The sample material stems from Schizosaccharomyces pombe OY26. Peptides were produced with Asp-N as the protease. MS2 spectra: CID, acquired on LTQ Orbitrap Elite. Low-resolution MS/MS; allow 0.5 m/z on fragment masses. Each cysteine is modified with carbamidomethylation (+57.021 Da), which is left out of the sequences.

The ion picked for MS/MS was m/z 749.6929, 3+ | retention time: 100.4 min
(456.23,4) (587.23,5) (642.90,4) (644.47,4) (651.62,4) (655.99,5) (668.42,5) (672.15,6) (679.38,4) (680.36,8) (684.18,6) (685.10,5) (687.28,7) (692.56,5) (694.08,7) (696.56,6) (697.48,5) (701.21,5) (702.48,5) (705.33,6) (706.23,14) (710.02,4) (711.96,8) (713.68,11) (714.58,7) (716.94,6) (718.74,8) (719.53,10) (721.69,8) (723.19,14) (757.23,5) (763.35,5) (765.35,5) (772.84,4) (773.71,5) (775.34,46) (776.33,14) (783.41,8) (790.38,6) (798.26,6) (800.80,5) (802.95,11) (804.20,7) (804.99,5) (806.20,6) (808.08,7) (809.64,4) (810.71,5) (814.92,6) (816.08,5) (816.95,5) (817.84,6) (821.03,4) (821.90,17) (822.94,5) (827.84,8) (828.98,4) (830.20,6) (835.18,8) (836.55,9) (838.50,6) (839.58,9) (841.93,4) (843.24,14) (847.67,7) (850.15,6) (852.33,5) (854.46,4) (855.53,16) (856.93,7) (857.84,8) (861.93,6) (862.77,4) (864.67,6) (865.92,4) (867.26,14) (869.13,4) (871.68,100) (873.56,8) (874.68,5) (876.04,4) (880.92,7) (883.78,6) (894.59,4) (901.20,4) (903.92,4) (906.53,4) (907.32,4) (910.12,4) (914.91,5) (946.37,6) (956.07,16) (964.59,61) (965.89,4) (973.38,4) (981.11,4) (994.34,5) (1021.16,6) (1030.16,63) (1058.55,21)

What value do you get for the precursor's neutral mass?
Evaluating 3 × (m/z − 1.00728) gives 2246.057 Da.

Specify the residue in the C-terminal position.
Leucine or isoleucine, symbol L/I.

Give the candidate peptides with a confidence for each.
  DKDAKVGSATAEEGIPDGWMGL | confident

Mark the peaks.
775.34 y7
843.24 b17++
871.68 b18++ +G
964.59 b19++ +W
1030.16 b20++ +M
1058.55 b21++ +G
706.23 b21+++
855.53 b9-NH3
776.33 y7 13C

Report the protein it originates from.
Phosphoglycerate kinase (pgk1, O60101), residues 290 to 311.

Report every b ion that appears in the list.
b17, b18, b19, b20 and b21.